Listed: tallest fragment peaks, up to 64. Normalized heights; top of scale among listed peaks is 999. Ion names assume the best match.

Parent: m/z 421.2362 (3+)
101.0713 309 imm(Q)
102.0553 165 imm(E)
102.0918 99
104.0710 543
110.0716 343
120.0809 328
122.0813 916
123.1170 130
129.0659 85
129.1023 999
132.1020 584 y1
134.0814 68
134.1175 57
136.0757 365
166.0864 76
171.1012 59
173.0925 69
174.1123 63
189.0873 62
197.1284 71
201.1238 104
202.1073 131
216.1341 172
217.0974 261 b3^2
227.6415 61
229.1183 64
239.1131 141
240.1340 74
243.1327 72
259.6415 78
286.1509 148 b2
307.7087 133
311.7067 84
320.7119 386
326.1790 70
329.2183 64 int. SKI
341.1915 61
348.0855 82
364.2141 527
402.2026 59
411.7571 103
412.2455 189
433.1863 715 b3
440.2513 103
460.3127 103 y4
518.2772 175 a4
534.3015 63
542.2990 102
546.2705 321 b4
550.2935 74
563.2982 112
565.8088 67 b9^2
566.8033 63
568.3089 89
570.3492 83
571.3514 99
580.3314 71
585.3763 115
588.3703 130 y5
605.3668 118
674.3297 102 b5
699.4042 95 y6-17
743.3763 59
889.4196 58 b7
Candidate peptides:
1. REM[+15.9949]LQQSKIL (confidence 99%)
Formula: C53H96N16O17S; Calculated mass: 1260.6860 Da; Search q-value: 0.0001

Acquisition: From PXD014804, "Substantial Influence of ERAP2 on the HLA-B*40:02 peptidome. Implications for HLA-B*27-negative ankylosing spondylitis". Source organism: Homo sapiens. HLA class I peptides immunopurified from 1x10^9 cells with W6/32 antibody, eluted with 1% TFA, 5 kDa filtered; Reprosil C18-Aqua capillary column, 180 min 7-40% acetonitrile gradient, Q Exactive Plus data-dependent MS/MS. Conditions of this sample: strain: HMy2.C1R transfected with HLA-B*40:02; material: B lymphoblastoid cells; extract: HLA class I-bound peptides (W6/32 immunoaffinity, acid elution). Take into account that no protease digestion was applied to these peptides. Frag. method: HCD.